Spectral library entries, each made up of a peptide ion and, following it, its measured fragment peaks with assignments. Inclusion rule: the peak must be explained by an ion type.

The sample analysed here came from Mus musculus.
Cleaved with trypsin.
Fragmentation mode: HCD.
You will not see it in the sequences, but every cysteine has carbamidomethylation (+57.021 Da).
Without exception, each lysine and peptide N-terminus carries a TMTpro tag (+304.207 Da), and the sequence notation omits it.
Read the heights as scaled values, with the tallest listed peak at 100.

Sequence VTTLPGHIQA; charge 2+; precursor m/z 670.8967
155.081,2.1 [internal PG]|200.103,6.7 [y2-H2O]|
201.087,6.0 [y2-NH3]|218.113,4.8 [y2]|
223.156,4.9 [internal HI-CO]|242.150,8.7 [internal IQ]|
251.150,5.3 [internal HI]|292.140,13.9 [internal PGH]|
305.214,4.1 [tag ion]|331.198,4.7 [y3]|
376.289,2.7 [a1]|404.284,12.5 [b1]|
405.225,9.4 [internal LPGH]|468.257,5.5 [y4]|
505.331,6.2 [b2]|505.802,100.0 [b7++]|
533.283,5.9 [internal PGHIQ]|553.338,2.7 [b8-H2O++]|
562.344,35.1 [b8++]|588.368,5.9 [b3-H2O]|
606.379,25.4 [b3]|622.330,24.9 [y6]|
626.373,23.6 [b9++]|661.889,4.7 [precursor-H2O++]|
662.383,4.8 [precursor-NH3++]|691.469,9.6 [a4]|
701.453,16.7 [b4-H2O]|719.463,87.8 [b4]|
855.526,3.4 [b6-H2O]|873.538,58.3 [b6]|
937.510,2.5 [y9]|982.603,4.4 [a7]|
1010.596,13.2 [b7]|1123.683,2.2 [b8]
Conf.: firm, 99%

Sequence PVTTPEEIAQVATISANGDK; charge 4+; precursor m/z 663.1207
199.108,10.9 [internal TP]|200.103,10.0 [internal AQ]|
215.139,8.8 [internal TI]|227.103,27.4 [internal PE]|
299.172,6.8 [internal AQV]|305.215,16.9 [tag ion]|
356.145,40.5 [internal PEE]|451.321,100.0 [y1]|
469.229,7.9 [internal PEEI]|501.336,25.6 [b2]|
566.349,16.7 [y2]|574.389,21.8 [a3]|
584.373,24.2 [b3-H2O]|602.384,27.3 [b3]|
623.369,42.5 [y3]|668.325,7.9 [internal PEEIAQ]|
675.437,6.6 [a4]|685.421,23.9 [b4-H2O]|
703.432,86.7 [b4]|720.385,13.5 [y4-NH3]|
737.412,33.8 [y4]|791.424,9.6 [y5-NH3]|
808.449,15.6 [y5]|878.455,17.2 [y6-NH3]|
895.481,35.8 [y6]|929.527,8.7 [b6]|
1008.563,7.2 [y7]|1058.570,34.3 [b7]|
1180.649,7.6 [y9]
Conf.: firm, 99%